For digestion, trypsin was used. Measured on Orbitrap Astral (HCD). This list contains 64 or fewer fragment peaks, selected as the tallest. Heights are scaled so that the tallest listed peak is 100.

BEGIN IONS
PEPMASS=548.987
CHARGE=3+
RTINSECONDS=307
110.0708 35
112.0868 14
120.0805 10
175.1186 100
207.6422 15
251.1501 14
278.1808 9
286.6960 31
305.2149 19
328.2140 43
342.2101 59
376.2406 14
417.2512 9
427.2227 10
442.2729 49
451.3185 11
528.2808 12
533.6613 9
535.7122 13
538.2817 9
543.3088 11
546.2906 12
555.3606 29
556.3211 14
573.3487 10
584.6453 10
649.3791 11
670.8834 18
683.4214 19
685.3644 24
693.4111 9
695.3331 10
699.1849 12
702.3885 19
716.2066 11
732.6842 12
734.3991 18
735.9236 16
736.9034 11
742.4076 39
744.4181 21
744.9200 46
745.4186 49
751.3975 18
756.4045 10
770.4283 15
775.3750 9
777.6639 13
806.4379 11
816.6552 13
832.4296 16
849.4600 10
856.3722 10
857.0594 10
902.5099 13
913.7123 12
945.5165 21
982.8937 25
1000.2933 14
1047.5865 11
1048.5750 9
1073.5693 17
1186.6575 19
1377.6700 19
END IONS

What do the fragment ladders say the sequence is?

Since the precursor at m/z 548.987 has charge 3+, its neutral mass is 1643.939 Da.

Stepping through the y ions from the C-terminus, beginning from water plus a proton (19.018):
y1 175.1186: +156.1008 = R
y(n) 573.3487: +398.2301 = residues not identified by this step
y(n) 702.3885: +129.0398 = E
y(n) 849.4600: +147.0715 = F
The last y ion falls 795.49 short of MH+, which corresponds to residues not identified by this step

Reading from the N-terminal end, the b series starts at a proton (1.007):
b1 442.2729: +441.2656 = H with the terminal +304.21
b2 555.3606: +113.0877 = L/I
b3 683.4214: +128.0608 = Q

Across the two ladders, b 683.4214 to the complement of y 849.4600: 113.07 = L/I

The steps fix [TMTpro]-HLQLFE<398.2301>R, where a mass stands for residues that they leave open. L = Leu or Ile.

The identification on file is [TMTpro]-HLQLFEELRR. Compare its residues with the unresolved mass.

- ELR: calculated 398.228, observed 398.2301
Calculated mass 1643.943 Da; observed 1643.939 Da.

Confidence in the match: 99%
Peaks accounted for:
mz,ion
175.1186,y1
573.3487,y4
702.3885,y5
849.4600,y6
442.2729,b1
555.3606,b2
278.1808,b2^2
683.4214,b3
342.2101,b3^2
735.9236,b9^2
556.3211,y4-17
685.3644,y5-17
832.4296,y6-17
945.5165,y7-17
1073.5693,y8-17
1186.6575,y9-17
543.3088,p-17^3
528.2808,EELR internal
110.0708,imm. H
112.0868,imm. R-17
120.0805,imm. F
305.2149,whole tag